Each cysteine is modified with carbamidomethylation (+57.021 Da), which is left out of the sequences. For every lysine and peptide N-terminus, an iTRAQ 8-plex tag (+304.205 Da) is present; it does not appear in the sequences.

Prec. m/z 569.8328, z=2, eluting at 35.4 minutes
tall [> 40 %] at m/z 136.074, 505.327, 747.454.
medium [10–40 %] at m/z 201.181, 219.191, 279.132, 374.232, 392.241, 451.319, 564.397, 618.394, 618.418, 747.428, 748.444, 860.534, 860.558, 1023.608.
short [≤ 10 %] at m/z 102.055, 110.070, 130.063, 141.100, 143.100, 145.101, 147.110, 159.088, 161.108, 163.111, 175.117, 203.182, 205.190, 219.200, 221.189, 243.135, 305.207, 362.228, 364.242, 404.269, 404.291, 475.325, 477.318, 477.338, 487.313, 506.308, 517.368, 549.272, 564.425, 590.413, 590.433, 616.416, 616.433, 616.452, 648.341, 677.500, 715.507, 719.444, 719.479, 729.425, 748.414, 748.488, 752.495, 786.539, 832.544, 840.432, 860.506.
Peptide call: SLIEIYP (85%); or SIIEIYP (10%)
Modifications: only the fixed ones
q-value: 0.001
Residues the ladder does not order: none
Ions assigned, assuming the first: 102.055: imm E, 136.074: imm Y, 243.135: IE internal, 279.132: y2, 392.241: b1, 477.338: a2, 487.313: b2-H2O, 505.327: b2, 590.413: a3, 618.418: b3, 729.425: y6-H2O, 747.428: y6, 747.454: b4, 832.544: a5, 860.534: b5, 1023.608: b6

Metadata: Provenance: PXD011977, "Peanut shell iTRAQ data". Species of origin: Arachis hypogaea. Recorded for this sample: run type: fraction series; material: shell; extract: high-pH reversed-phase peptide fraction; itraq channels: mixed treatment conditions. Proteins were cut into peptides with trypsin. Spectrometer: TripleTOF 5600.